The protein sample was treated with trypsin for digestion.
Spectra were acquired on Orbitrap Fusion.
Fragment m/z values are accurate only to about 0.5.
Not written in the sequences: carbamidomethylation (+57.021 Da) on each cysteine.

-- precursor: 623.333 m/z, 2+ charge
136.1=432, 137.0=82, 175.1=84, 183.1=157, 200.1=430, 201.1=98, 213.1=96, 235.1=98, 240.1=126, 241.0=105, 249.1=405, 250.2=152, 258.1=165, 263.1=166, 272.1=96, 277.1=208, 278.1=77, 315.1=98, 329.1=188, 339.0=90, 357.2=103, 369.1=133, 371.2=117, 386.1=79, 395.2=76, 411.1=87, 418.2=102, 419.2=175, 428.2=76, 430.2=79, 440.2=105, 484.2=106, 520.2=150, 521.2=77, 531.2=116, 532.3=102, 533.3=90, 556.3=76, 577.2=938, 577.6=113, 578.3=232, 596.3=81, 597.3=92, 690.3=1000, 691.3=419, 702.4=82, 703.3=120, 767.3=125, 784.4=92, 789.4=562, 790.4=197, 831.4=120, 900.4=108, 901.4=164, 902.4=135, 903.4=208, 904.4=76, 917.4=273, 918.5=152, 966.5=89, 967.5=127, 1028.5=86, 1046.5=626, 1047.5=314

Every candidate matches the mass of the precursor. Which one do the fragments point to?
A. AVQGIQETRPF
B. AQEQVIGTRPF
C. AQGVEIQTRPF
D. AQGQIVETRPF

Answer: B
Matched b and y ions per candidate: 4 for A, 12 for B, 5 for C and 6 for D.

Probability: 99%
Matched peaks:
b2-17	183.1
b2	200.1
y2	263.1
b3	329.1
y7-18^2	386.1
y7^2	395.2
y3	419.2
b4-17	440.2
y4	520.2
b5	556.3
y5	577.2
y6	690.3
y6 iso1	691.3
y7	789.4
y7 iso1	790.4
y8-17	900.4
y8	917.4
y8 iso1	918.5
b9-17	966.5
y9-18	1028.5
y9	1046.5
y9 iso1	1047.5